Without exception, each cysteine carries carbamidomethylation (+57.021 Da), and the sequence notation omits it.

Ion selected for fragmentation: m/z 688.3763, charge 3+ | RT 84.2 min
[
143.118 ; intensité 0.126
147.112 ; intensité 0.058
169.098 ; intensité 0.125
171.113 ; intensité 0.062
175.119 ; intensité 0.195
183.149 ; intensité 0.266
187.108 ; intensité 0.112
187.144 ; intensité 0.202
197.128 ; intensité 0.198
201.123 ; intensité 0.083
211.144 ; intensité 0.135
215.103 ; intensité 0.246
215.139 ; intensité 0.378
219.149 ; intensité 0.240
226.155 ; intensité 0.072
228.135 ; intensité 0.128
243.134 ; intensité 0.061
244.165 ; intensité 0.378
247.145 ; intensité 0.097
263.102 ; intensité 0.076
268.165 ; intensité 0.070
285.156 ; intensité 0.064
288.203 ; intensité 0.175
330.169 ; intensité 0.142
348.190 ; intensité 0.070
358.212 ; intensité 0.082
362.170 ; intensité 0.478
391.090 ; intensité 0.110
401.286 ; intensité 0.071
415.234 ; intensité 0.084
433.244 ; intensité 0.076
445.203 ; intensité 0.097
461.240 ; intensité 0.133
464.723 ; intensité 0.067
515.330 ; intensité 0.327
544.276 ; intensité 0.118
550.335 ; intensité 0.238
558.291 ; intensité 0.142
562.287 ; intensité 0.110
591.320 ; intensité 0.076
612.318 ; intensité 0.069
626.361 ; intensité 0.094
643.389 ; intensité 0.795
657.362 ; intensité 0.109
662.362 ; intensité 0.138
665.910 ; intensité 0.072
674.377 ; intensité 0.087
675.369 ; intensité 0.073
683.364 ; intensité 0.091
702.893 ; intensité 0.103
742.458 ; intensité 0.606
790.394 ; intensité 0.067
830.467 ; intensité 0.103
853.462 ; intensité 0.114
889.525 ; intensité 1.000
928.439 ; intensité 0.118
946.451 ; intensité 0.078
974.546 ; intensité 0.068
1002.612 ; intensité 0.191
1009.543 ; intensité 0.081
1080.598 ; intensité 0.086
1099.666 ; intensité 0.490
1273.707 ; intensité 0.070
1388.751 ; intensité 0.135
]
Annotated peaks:
175.12: y1
183.15: int. PI-CO
187.11: a2
187.14: int. TI-CO
197.13: int. TI-H2O
201.12: int. VT
211.14: int. PI
215.10: b2
215.14: int. TI
219.15: int. FV-CO
228.14: int. VQ
247.15: int. FV
263.10: int. DF
288.20: y2
330.17: int. TID
348.19: int. FVT
358.21: int. PIF
362.17: b3
401.29: y3
433.24: a4
461.24: b4
515.33: y4
544.28: b5-H2O
550.34: y9 2+
562.29: b5
626.36: y5-NH3
643.39: y5
657.36: b6-H2O
675.37: b6
742.46: y6
790.39: b7
889.53: y7
946.45: b9-H2O
1002.61: y8
1099.67: y9
1388.75: y12
Possible identities:
1. VDFVTIDSSPIFVQNLLR (99%)
Mass error: -1.4 ppm; Order taken from the database: V1-D2

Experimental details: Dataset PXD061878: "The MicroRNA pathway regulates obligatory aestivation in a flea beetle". Sample origin: Psylliodes chrysocephalus. Conditions of this sample: material: whole body, adult females (pool of 4). Proteolysis: trypsin. Fragmentation by HCD; spectra measured on Q Exactive.